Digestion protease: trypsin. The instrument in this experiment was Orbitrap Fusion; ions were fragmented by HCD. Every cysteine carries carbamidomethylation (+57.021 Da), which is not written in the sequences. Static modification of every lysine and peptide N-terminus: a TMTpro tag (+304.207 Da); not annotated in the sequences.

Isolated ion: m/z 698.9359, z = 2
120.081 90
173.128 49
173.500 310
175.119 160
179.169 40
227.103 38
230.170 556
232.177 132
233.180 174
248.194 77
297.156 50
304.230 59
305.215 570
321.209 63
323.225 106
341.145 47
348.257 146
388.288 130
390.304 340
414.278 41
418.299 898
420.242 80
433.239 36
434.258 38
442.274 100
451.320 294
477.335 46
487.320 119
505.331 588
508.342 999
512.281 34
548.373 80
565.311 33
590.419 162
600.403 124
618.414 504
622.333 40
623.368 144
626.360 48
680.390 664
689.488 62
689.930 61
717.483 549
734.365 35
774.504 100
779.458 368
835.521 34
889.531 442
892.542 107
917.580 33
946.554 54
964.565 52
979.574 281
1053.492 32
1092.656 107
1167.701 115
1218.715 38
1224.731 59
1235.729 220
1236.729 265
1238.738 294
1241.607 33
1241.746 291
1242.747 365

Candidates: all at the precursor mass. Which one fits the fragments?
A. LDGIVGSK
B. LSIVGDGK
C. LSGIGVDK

Final answer: B, LSIVGDGK. Matched ions (b and y): 4 for A, 14 for B and 7 for C.

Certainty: 99%
Ion assignments:
mz,ion
451.320,y1
508.342,y2
623.368,y3
680.390,y4
779.458,y5
892.542,y6
979.574,y7
418.299,b1
505.331,b2
618.414,b3
717.483,b4
774.504,b5
889.531,b6
946.554,b7
487.320,b2-H2O
600.403,b3-H2O
390.304,a1
477.335,a2
590.419,a3
689.488,a4
689.930,prec-H2O(2+)
305.215,tag ion